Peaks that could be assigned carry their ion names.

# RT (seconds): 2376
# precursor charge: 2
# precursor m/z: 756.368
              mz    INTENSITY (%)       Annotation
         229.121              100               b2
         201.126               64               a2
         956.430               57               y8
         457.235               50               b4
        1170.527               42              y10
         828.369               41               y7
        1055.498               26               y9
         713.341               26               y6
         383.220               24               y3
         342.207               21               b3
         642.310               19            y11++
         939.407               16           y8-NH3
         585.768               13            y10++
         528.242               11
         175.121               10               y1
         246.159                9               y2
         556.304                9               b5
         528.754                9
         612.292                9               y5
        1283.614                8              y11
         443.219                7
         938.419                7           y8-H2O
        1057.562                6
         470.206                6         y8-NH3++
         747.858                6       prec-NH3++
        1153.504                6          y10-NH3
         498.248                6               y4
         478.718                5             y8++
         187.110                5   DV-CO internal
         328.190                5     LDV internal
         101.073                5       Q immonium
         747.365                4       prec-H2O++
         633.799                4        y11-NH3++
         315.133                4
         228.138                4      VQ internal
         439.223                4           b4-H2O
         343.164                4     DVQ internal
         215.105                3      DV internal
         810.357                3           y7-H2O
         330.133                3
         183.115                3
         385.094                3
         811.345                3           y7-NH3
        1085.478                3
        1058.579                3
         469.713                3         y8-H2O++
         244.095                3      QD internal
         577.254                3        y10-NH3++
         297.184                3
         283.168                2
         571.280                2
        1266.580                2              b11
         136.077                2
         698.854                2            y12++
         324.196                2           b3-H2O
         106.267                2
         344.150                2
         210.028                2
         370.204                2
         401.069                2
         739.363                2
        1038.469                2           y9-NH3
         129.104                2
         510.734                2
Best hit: DLLDVQDTNDHAR
Estimated confidence: 99%
PTMs: none; Monoisotopic mass: 1510.7012 Da; Bond coverage: 12 of 12; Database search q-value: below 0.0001; Order not shown by the fragments: none

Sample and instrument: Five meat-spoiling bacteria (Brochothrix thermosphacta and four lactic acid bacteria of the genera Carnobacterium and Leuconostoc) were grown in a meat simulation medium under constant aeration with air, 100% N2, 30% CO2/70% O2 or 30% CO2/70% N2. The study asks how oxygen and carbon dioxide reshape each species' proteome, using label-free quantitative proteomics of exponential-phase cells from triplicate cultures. Protein digestion was performed with trypsin. The fragmentation method was HCD, and the measurements were made on Q Exactive HF-X.